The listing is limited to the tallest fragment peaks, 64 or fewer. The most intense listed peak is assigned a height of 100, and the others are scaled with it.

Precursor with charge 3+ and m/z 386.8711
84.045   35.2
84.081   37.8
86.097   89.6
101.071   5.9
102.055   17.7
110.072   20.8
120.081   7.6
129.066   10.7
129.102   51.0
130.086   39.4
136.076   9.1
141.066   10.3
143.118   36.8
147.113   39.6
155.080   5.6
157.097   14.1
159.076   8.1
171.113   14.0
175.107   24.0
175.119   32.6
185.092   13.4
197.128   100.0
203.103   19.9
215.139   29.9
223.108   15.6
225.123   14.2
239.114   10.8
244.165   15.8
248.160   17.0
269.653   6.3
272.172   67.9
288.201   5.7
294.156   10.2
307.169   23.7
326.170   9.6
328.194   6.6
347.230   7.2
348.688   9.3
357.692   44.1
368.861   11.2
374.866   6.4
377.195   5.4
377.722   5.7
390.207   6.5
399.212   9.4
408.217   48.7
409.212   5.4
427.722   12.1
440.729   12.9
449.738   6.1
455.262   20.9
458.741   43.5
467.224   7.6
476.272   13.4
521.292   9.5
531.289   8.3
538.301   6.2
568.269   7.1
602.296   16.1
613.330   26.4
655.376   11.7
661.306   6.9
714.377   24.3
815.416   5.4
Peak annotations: 84.045 imm. E-H2O | 84.081 imm. K-NH3 | 86.097 imm. L/I | 102.055 a1 | 110.072 imm. H | 129.102 y1-H2O | 130.086 y1-NH3 | 147.113 y1 | 175.107 internal TT-CO | 185.092 internal TT-H2O | 203.103 internal TT | 215.139 a2 | 225.123 b2-H2O | 239.114 internal TH | 248.160 y2 | 307.169 y5 2+ | 326.170 b3-H2O | 347.230 y3 | 348.688 y6-H2O 2+ | 357.692 y6 2+ | 399.212 y7-H2O 2+ | 408.217 y7 2+ | 449.738 y8-H2O 2+ | 458.741 y8 2+ | 467.224 internal THEV | 476.272 y4 | 613.330 y5 | 714.377 y6
Peptide call: ELTTTHEVTK (confidence 0.99)
Monoisotopic mass: 1157.5928 Da | Precursor mass error: -1.2 ppm | Cleavages seen: 8 of 9

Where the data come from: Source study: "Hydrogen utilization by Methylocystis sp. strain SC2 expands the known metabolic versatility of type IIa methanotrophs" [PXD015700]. Species: Methylocystis hydrogenophila. Sample details: strain: SC2; material: cells. The protein sample was treated with trypsin for digestion. Instrument of acquisition: Q Exactive.